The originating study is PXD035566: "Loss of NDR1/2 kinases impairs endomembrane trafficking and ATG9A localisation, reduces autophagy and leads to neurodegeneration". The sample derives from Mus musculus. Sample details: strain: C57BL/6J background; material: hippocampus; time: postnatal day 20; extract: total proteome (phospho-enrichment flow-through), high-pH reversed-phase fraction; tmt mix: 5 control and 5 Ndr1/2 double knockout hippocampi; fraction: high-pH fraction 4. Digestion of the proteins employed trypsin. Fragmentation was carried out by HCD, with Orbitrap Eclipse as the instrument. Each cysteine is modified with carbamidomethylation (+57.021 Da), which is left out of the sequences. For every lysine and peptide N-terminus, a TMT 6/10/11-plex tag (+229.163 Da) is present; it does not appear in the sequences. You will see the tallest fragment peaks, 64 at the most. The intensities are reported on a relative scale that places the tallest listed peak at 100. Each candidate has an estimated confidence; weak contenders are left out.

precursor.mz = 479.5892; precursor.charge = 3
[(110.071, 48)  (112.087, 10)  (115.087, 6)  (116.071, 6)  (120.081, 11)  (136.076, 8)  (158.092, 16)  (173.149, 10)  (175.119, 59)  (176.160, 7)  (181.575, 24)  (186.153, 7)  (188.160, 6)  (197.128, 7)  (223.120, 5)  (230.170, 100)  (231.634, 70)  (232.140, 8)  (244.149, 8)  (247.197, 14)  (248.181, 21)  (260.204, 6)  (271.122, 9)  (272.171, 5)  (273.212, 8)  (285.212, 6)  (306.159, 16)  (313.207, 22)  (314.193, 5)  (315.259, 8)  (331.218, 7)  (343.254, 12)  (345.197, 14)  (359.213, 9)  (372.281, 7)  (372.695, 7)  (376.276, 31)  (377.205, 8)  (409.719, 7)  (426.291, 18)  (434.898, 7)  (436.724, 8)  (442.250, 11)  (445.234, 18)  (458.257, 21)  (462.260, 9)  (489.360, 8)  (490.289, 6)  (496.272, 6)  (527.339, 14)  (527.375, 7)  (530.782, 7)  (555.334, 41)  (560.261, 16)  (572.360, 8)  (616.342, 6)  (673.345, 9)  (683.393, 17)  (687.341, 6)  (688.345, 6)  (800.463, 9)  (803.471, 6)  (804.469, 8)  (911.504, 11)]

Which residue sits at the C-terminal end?
Arginine (R)

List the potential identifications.
1. M(+15.99)LEQLDMRR (99%)

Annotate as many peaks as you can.
  112.087 R-NH3 immonium
  158.092 y1-NH3
  175.119 y1
  223.120 y3-NH3^2
  230.170 whole tag
  231.634 y3^2
  313.207 y2-H2O
  314.193 y2-NH3
  331.218 y2
  377.205 b1
  409.719 y6^2
  426.291 b2-CH4SO
  445.234 y3-NH3
  458.257 precursor-CH4SO^3
  462.260 y3
  490.289 b2
  530.782 y8^2
  555.334 b3-CH4SO
  560.261 y4-NH3
  673.345 y5-NH3
  683.393 b4-CH4SO
  911.504 b6-CH4SO